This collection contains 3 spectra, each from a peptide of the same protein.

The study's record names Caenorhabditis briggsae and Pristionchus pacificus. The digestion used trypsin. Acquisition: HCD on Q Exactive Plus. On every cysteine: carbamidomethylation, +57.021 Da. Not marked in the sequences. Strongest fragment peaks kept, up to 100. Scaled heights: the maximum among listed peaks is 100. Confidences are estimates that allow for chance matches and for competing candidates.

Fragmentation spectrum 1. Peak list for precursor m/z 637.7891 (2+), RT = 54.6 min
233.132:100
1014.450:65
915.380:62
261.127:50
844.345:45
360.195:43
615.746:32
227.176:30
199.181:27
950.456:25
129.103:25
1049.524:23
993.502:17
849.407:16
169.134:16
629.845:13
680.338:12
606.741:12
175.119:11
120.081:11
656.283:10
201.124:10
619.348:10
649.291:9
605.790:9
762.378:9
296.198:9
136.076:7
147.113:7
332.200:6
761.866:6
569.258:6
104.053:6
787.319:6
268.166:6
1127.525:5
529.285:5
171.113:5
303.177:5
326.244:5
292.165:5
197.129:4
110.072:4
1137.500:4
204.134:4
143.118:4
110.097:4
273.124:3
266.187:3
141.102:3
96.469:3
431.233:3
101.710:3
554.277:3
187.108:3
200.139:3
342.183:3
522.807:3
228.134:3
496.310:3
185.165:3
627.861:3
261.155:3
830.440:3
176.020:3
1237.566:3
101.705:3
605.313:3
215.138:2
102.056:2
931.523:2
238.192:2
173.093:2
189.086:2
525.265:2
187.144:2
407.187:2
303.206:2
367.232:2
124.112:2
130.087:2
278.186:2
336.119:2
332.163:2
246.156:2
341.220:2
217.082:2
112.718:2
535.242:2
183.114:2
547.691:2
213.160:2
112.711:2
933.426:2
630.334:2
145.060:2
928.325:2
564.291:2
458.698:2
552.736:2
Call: M[Oxidation]IVAGMSCYAR (confidence 99%)
What each peak is: immonium M (104.053), immonium Y (136.076), VA-CO internal (143.118), VA internal (171.113), y1 (175.119), IV-CO internal (185.165), b2-CH4SO (197.129), IV internal (213.160), VAG internal (228.134), a2 (233.132), y2 (246.156), b2 (261.127), b3-CH4SO (296.198), a3 (332.200), IVAG internal (341.220), b3-H2O (342.183), b3 (360.195), b4-CH4SO (367.232), b4 (431.233), p-CH4SO²⁺ (605.790), y5 (656.283), y6 (787.319), y7 (844.345), y8 (915.380), y9 (1014.450), y10 (1127.525)

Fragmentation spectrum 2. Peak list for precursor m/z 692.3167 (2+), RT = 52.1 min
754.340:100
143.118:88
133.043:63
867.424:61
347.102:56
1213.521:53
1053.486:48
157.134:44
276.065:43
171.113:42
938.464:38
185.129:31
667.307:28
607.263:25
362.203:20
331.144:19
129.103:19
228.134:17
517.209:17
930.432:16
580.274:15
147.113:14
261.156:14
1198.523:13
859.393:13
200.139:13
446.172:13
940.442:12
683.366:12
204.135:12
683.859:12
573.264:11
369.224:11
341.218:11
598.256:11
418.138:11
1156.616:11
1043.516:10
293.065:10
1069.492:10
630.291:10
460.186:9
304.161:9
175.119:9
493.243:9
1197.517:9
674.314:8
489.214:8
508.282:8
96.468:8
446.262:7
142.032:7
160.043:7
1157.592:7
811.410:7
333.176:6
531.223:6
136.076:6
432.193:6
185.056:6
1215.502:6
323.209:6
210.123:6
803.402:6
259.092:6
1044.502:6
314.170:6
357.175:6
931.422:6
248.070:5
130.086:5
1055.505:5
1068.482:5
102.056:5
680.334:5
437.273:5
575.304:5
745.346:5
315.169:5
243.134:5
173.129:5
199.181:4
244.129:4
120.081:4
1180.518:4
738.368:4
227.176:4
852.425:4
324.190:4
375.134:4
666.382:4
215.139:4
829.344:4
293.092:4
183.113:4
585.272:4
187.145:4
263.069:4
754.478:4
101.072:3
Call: AVCDALSSSMTNK (confidence 99%)
What each peak is: y1-H2O (129.103), y1-NH3 (130.086), immonium C(cam) (133.043), a2 (143.118), y1 (147.113), AL-CO internal (157.134), b2 (171.113), AL internal (185.129), y2-NH3 (244.129), CD-CO internal (248.070), y2 (261.156), CD internal (276.065), b3 (331.144), CDA internal (347.102), y3 (362.203), VCD internal (375.134), b4 (446.172), CDAL internal (460.186), a5 (489.214), y4 (493.243), b5 (517.209), y5 (580.274), y11-H2O²⁺ (598.256), y11²⁺ (607.263), b6 (630.291), y6 (667.307), y7 (754.340), y8 (867.424), y9 (938.464), y10 (1053.486), y11 (1213.521)

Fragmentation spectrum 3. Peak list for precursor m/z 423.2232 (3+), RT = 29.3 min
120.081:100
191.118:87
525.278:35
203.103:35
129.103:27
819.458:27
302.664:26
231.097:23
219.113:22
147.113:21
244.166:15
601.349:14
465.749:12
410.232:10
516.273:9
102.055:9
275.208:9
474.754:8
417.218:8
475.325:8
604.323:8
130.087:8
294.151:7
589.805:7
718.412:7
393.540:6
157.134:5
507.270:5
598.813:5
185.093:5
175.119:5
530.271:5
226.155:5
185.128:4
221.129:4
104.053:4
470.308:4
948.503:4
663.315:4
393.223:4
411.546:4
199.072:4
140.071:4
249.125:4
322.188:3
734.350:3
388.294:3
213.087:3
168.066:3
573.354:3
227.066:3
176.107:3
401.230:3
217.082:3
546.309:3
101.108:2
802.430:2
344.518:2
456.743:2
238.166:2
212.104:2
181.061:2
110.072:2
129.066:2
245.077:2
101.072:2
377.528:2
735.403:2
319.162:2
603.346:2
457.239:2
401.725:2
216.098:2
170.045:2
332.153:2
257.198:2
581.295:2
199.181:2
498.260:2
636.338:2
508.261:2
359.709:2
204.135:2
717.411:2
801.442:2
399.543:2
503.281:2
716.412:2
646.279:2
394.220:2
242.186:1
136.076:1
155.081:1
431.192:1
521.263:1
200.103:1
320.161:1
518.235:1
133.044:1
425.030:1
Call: AFTETNESIKK (confidence 99%)
What each peak is: immonium K (101.108), immonium E (102.055), immonium F (120.081), y1-H2O (129.103), y1-NH3 (130.087), y1 (147.113), a2 (191.118), ES-H2O internal (199.072), TE-CO internal (203.103), TE-H2O internal (213.087), TN internal (216.098), ES internal (217.082), b2 (219.113), FT-CO internal (221.129), TE internal (231.097), y4²⁺ (238.166), IK internal (242.186), FT internal (249.125), y2-H2O (257.198), y2 (275.208), b3 (320.161), y6²⁺ (359.709), y3 (388.294), y10³⁺ (399.543), y7-H2O²⁺ (401.230), y7²⁺ (410.232), p-H2O³⁺ (417.218), b4-H2O (431.192), y8-H2O²⁺ (465.749), y8²⁺ (474.754), y4 (475.325), y9-H2O²⁺ (516.273), y9²⁺ (525.278), y10-H2O²⁺ (589.805), y10²⁺ (598.813), b6-H2O (646.279), y6 (718.412), y7-H2O (801.442), y7-NH3 (802.430), y7 (819.458), y8 (948.503)

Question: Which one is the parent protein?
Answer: Serine hydroxymethyltransferase (WBGene00093558, A0A2A6CDH5, Pristionchus pacificus).

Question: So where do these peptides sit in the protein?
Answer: AVCDALSSSMTNK (620-632), MIVAGMSCYAR (757-767), AFTETNESIKK (1007-1017).

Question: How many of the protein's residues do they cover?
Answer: 35/1041 residues (3%).